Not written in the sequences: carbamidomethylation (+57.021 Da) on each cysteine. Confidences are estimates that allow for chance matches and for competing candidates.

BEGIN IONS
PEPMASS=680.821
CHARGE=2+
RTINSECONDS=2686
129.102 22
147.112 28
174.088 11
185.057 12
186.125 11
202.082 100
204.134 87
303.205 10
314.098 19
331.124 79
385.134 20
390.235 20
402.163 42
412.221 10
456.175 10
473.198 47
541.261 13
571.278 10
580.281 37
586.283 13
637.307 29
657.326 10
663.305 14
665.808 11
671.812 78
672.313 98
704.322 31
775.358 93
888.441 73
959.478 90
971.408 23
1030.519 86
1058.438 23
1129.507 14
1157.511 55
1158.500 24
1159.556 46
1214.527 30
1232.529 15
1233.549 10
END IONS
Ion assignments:
147.11: y1
204.13: y2
303.21: y3
390.24: y4
541.26: y5
704.32: y6
775.36: y7
888.44: y8
959.48: y9
1030.52: y10
1159.56: y11
580.28: y11(2+)
637.31: y12(2+)
202.08: b2
331.12: b3
402.16: b4
473.20: b5
586.28: b6
657.33: b7
971.41: b9
1058.44: b10
1157.51: b11
1214.53: b12
129.10: y1-18
186.13: y2-18
571.28: y11-18(2+)
185.06: b2-17
314.10: b3-17
385.13: b4-17
456.18: b5-17
174.09: a2
1129.51: a11
671.81: parent-18(2+)
672.31: parent-17(2+)
Ranked matches:
1. SNEAAIAYESVGK + a sodium ion in place of a proton (+21.982 Da) (site open) [0.90]
Source protein: Elongator complex protein 1 (elp1, O59704) | Taxon: Schizosaccharomyces pombe

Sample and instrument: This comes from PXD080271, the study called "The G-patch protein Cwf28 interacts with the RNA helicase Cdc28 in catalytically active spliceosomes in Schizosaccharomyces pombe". Source species: Schizosaccharomyces pombe. Conditions of this sample: strain: h- cwf28-TAP::KanMX4; genotype: Cwf28 C-terminally TAP-tagged; material: tandem affinity purification eluate from cells; treatment: bait: Cwf28-TAP; medium: YE + 5S, 32 °C; extract: tandem affinity purification, tryptic digest. Peptides were produced with trypsin as the protease. Fragmentation: HCD; instrument: LTQ Orbitrap Elite.